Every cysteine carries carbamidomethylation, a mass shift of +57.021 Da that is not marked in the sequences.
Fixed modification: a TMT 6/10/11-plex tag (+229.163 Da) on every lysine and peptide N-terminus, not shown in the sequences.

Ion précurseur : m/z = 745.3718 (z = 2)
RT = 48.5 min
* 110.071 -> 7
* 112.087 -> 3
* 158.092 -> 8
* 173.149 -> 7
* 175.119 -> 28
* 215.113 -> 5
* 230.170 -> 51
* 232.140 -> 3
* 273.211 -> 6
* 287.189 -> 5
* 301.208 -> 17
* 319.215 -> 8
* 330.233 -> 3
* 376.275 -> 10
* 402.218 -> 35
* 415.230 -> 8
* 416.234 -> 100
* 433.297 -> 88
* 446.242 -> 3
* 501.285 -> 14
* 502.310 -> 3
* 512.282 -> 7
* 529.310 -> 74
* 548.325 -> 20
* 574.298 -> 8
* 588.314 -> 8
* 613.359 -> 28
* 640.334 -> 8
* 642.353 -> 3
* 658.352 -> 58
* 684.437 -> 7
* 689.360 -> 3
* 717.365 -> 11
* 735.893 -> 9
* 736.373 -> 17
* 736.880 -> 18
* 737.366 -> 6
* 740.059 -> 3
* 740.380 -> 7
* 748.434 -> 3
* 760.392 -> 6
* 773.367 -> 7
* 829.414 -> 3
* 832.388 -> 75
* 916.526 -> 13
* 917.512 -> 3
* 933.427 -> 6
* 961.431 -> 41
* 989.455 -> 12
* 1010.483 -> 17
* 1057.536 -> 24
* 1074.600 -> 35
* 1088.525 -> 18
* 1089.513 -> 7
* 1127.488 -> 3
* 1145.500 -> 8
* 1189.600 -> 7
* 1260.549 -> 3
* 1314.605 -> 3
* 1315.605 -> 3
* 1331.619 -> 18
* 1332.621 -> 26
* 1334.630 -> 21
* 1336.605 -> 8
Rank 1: GDVSEDEPSLGR
Certainty: near certain, 99%
Formula: C58[13C]4H101N16[15N]O25
Protein match: mRNA cap guanine-N(7) methyltransferase (Rnmt, Q9D0L8)
Location: 97-108
Measured neutral mass: 1488.729 Da
Assignments: 112.09 [immonium R-17]; 158.09 [y1-17]; 175.12 [y1]; 215.11 [y2-17]; 230.17 [intact tag]; 232.14 [y2]; 287.19 [b1]; 402.22 [b2]; 415.23 [y4-17]; 501.29 [b3]; 512.28 [y5-17]; 529.31 [y5]; 588.31 [b4]; 640.33 [y6-18]; 658.35 [y6]; 717.37 [b5]; 736.37 [precursor-18^2+]; 736.88 [precursor-18^2+ M+1]; 773.37 [y7]; 832.39 [b6]; 961.43 [b7]; 989.46 [y9]; 1088.53 [y10]; 1127.49 [b9-18]; 1145.50 [b9]; 1315.61 [b11]

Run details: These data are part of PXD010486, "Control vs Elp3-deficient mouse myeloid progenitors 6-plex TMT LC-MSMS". Sample: Mus musculus. Experimental condition: material: bone marrow myeloid progenitor cells (Lineage- Sca1- Kit+); genotypes mixed: control (Elp3 floxed) and Elp3-deficient (Elp3 floxed vav-iCre), 3 each. Proteins were subjected to digestion with trypsin. The experiment used Q Exactive as its mass spectrometer.